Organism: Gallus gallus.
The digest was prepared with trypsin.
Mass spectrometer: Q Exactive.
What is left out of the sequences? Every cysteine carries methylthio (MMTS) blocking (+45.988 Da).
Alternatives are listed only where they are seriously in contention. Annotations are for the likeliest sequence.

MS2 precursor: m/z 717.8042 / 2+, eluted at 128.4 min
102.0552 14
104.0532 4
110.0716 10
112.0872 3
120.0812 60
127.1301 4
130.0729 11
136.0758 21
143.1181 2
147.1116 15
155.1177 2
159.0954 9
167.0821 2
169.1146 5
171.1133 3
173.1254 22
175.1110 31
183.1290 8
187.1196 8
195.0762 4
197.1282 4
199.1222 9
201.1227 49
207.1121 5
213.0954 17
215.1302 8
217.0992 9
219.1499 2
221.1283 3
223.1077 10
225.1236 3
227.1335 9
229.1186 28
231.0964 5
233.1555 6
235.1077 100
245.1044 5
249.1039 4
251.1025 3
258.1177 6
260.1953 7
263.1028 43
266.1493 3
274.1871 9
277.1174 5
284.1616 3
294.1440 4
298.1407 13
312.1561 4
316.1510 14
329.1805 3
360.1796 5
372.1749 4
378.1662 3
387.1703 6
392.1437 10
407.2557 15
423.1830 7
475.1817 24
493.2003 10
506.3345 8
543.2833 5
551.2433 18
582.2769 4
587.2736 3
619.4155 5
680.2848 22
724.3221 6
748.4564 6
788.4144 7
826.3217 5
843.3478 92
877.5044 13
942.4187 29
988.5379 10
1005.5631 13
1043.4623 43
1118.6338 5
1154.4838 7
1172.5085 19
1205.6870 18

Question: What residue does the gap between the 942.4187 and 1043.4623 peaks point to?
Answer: Spacing 101.0436 -> threonine (T), residue mass 101.0477.

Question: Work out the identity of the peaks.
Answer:
| m/z | ion |
|---|---|
| 274.1871 | y2 |
| 423.1830 | y3 |
| 551.2433 | y4 |
| 680.2848 | y5 |
| 843.3478 | y6 |
| 942.4187 | y7 |
| 1043.4623 | y8 |
| 1172.5085 | y9 |
| 263.1028 | b2 |
| 392.1437 | b3 |
| 826.3217 | y6-NH3 |
| 1154.4838 | y9-H2O |
| 475.1817 | b4-H2O |
| 235.1077 | a2 |
| 201.1227 | internal TV |
| 231.0964 | internal ET |
| 277.1174 | internal FE |
| 378.1662 | internal FET |
| 102.0552 | E immonium |
| 112.0872 | R-NH3 immonium |
| 120.0812 | F immonium |
| 136.0758 | Y immonium |

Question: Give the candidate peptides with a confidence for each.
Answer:
1. DFETVYEQCVR	99%
Likely interfering peptide: VESLQEEIVFLK (2+), giving y1 147.1116, b2 229.1186, y2 260.1953, b3 316.1510, y4 506.3345, y5 619.4155, y6 748.4564, y7 877.5044, y8 1005.5631